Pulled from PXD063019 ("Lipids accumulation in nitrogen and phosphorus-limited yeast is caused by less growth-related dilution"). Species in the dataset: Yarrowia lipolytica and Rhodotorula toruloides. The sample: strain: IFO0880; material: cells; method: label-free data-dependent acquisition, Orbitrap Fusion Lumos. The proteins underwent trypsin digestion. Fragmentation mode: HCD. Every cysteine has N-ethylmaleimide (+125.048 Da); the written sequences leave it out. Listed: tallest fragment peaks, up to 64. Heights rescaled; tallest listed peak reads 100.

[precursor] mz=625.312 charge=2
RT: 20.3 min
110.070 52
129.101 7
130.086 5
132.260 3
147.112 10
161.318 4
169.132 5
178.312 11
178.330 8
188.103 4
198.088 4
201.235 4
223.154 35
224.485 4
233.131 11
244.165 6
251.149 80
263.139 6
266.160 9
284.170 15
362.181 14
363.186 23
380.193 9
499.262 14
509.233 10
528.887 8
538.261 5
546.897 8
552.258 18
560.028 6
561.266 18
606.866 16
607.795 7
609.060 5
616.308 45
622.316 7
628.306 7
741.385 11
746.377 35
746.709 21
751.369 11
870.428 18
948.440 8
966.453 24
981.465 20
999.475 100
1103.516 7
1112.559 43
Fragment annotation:
mz,ion
110.070,imm. H
129.101,y1-H2O
130.086,y1-NH3
147.112,y1
223.154,a2
251.149,b2
266.160,y2-H2O
284.170,y2
362.181,b3-H2O
380.193,b3
499.262,y4
509.233,b4
552.258,b9++
616.308,precursor-H2O++
622.316,b5
628.306,y5
741.385,y6
751.369,b6
870.428,y7
948.440,b8-H2O
966.453,b8
981.465,y8-H2O
999.475,y8
1103.516,b9
1112.559,y9
Match: HLEELESQHK [99%]
PTMs: none
Molecular formula: C53H84N16O19
Theoretical neutral mass: 1248.6099 Da
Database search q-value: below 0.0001
Precursor neutral mass: 1248.609 Da
Residues the ladder does not order: S7-Q8